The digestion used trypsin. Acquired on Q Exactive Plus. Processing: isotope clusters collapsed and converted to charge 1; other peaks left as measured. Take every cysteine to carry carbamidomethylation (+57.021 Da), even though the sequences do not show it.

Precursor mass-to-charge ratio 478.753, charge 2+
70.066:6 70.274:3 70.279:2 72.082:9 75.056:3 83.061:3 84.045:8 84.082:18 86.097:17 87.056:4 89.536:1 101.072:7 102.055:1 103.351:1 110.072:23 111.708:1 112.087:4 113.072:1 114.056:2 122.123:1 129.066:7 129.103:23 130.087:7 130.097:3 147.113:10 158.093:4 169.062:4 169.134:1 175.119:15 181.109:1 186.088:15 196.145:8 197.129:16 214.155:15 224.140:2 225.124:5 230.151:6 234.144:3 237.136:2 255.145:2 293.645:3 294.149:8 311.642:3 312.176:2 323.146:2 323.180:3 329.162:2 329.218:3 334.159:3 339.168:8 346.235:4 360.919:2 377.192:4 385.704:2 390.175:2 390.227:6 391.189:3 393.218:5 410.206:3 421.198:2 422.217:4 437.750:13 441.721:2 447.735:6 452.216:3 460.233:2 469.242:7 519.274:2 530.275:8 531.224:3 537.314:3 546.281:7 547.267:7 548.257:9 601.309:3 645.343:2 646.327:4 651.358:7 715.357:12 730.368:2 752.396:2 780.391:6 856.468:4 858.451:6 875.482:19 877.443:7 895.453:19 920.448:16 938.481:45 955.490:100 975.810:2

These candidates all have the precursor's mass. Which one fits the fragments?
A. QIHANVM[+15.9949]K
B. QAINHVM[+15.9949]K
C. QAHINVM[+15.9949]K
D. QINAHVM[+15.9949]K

QINAHVM[+15.9949]K, labeled D.

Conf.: 99%
Peaks accounted for: immonium V (72.082) | immonium Q-NH3 (84.045) | immonium K-NH3 (84.082) | immonium L/I (86.097) | immonium N (87.056) | a1 (101.072) | immonium H (110.072) | y1-H2O (129.103) | y1-NH3 (130.087) | y1 (147.113) | a2 (214.155) | b2-H2O (224.140) | b2-NH3 (225.124) | y2-CH4SO (230.151) | y2 (294.149) | int. NAH (323.146) | b6-H2O(2+) (323.180) | y3-CH4SO (329.218) | b3-NH3 (339.168) | y3 (393.218) | b4-NH3 (410.206) | int. NAHV (422.217) | y4 (530.275) | y5-CH4SO (537.314) | b5-H2O (546.281) | b5-NH3 (547.267) | y5 (601.309) | b6-H2O (645.343) | b6-NH3 (646.327) | y6-CH4SO (651.358) | y6 (715.357)